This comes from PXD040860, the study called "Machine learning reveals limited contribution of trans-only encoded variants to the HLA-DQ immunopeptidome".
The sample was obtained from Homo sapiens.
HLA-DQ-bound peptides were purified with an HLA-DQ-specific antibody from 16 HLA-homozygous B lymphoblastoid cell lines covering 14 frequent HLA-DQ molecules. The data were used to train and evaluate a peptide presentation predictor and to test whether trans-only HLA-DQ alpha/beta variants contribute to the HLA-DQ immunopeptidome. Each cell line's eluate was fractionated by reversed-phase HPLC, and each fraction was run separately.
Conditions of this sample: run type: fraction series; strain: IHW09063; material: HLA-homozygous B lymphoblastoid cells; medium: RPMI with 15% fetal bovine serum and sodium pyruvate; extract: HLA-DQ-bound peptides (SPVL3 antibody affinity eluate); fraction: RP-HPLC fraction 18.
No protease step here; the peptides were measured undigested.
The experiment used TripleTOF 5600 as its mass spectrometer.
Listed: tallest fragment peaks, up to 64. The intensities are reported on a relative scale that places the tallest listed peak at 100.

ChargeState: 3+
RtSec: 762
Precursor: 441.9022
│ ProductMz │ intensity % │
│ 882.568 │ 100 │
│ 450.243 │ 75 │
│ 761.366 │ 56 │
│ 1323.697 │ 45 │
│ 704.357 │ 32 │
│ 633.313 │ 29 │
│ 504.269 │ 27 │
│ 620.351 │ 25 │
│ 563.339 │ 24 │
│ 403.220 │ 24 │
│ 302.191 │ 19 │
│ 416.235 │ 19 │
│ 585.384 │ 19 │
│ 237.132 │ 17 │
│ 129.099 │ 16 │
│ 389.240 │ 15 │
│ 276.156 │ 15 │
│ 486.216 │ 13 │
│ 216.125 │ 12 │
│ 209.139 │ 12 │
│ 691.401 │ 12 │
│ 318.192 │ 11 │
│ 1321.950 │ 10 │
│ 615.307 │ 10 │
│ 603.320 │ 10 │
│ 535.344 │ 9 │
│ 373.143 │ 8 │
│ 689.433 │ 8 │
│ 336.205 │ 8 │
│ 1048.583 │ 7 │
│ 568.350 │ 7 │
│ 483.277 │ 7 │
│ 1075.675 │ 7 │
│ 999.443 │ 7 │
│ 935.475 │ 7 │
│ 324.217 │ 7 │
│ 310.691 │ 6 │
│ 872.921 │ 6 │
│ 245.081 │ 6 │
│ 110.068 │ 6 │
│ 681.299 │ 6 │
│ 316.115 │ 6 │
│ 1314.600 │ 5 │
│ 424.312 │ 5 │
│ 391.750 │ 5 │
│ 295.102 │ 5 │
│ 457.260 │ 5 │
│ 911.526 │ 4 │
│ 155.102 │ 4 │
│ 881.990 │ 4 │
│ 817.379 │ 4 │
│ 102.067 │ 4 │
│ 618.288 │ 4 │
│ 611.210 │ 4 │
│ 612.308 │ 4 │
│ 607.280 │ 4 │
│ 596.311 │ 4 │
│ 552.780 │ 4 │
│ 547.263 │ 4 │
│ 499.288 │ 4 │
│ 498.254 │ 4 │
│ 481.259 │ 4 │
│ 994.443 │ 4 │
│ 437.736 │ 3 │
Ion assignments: 110.068 a1, 209.139 a2, 237.132 b2, 245.081 int ED, 276.156 y2, 310.691 b6++, 316.115 int AED, 318.192 b3-H2O, 336.205 b3, 373.143 int GAED, 389.240 y3, 437.736 y8++, 450.243 b4, 504.269 y4, 535.344 a5, 563.339 b5, 603.320 b6-NH3, 615.307 y5-H2O, 620.351 b6, 633.313 y5, 691.401 b7, 704.357 y6, 761.366 y7, 935.475 b9, 1048.583 b10, 1323.697 prec
Sequence: HVVNIGAEDLKE
Confidence: 0.99
Modified residues: none
Precursor mass error: +1.3 ppm
Cleavages seen: 9 of 11
Protein: Plastin-2 (LCP1, P13796)
Location: 207-218
Species: Homo sapiens
Neutral mass: 1322.685 Da
Order not shown by the fragments: H1-V2, K11-E12